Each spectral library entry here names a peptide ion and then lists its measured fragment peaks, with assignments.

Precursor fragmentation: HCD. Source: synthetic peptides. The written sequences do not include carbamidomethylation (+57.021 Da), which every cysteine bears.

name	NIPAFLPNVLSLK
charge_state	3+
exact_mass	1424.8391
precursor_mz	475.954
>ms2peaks
120.080: 13 "imm(F)"
125.679: 4
129.102: 8 "y1-H2O"
141.101: 14 "int. PA-CO"
147.111: 7 "y1"
155.118: 10
169.096: 22 "int. PA"
183.113: 8
200.139: 100 "a2"
208.267: 6
228.134: 31 "b2"
233.541: 7
239.435: 7
245.185: 12
246.912: 6
270.143: 13
288.155: 9
296.764: 7
301.217: 7
302.062: 7
316.165: 49 "int. PAF"
318.541: 7
329.512: 7
347.231: 7 "y3"
377.231: 7 "y7-NH3 2+"
385.743: 41 "y7 2+"
400.251: 7
401.253: 12
402.246: 8
414.063: 6
418.041: 7
419.247: 7
429.250: 28 "int. IPAF"
442.297: 11 "y4-H2O"
448.226: 7
466.406: 7
524.343: 7
526.267: 9 "b5-NH3"
533.532: 7
541.367: 8 "y5-H2O"
543.290: 17 "b5"
559.382: 10 "y5"
573.919: 4
573.936: 4
591.356: 7 "y11-NH3 2+"
591.857: 9 "y11-NH3 2+ iso1"
599.861: 26 "y11 2+"
641.346: 7
656.367: 8 "b6"
752.465: 27 "y7-H2O"
770.482: 42 "y7"
777.382: 8
795.401: 7
865.797: 7
872.644: 7
880.448: 8
883.563: 10 "y8"
1012.628: 7 "y9-H2O"
1030.636: 17 "y9"
1043.067: 8
1101.686: 7 "y10"
1159.336: 7
ID confidence: secure, 99%

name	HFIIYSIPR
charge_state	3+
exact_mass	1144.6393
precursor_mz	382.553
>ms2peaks
110.071: 12 "imm(H)"
119.049: 2
120.081: 11 "imm(F)"
129.102: 3
136.076: 96 "imm(Y)"
136.589: 5 "y2 2+"
147.113: 2
158.092: 10 "y1-NH3"
166.061: 6
173.128: 10 "int. SI-CO"
175.119: 17 "y1"
185.165: 32
185.616: 2
201.123: 6 "int. SI"
213.160: 9
223.155: 7
233.164: 2 "int. FI-CO"
234.123: 12
242.158: 3
251.150: 67
254.161: 3 "y2-H2O"
255.145: 15 "y2-NH3"
257.139: 7 "a2"
261.159: 3 "int. FI"
269.160: 32
272.171: 88 "y2"
285.134: 38 "b2"
304.053: 3
318.180: 6 "y5 2+"
321.913: 3
326.675: 4
331.233: 3
333.187: 6
339.202: 2
340.908: 5
347.207: 3
351.654: 4
364.234: 11
372.196: 2 "b6-H2O 2+"
376.550: 5 "prec-H2O 3+"
380.208: 28 "b3-H2O"
385.255: 18 "y3"
398.218: 70 "b3"
409.714: 7
414.741: 12
446.272: 10
465.755: 4
466.256: 10
472.287: 100 "y4"
482.271: 3
483.307: 10 "a4"
511.302: 66 "b4"
515.791: 2
601.280: 3
616.360: 5
617.337: 7 "y5-H2O"
635.350: 38 "y5"
674.366: 13 "b5"
730.391: 2
731.389: 7
743.386: 14 "b6-H2O"
761.397: 8 "b6"
817.417: 10
818.422: 28
ID confidence: secure, 99%